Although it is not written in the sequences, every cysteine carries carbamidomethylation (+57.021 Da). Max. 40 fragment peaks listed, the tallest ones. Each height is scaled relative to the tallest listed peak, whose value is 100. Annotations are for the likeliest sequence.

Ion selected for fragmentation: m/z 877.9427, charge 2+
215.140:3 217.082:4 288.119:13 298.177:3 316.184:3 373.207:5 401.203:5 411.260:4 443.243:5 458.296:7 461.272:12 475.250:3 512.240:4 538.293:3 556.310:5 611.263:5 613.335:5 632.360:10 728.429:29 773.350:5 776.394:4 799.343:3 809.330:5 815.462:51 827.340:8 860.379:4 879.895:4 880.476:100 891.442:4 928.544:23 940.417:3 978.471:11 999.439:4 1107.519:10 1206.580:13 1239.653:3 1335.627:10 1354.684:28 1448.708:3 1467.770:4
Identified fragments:
217.082	b2
288.119	b3
298.177	int ISP
373.207	a4
401.203	b4
461.272	y5
728.429	y8
799.343	a8
809.330	b8-H2O
815.462	y9
827.340	b8
928.544	y10
940.417	b9
1239.653	y13
1354.684	y14
1467.770	y15
Best hit: SEAIDN[Ammonia-loss]DVISPAVGSGIK
Chance of being right: 40%
Measured neutral mass: 1753.871 Da

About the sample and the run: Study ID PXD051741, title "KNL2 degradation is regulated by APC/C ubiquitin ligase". Sampled organism(s): Arabidopsis thaliana. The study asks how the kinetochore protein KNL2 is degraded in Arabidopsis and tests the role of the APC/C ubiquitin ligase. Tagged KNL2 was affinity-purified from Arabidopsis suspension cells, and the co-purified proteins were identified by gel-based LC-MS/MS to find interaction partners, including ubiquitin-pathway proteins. Conditions of this sample: extract: IgG bead affinity purification, in-gel tryptic digest. The protease used was trypsin. Data were collected on maXis.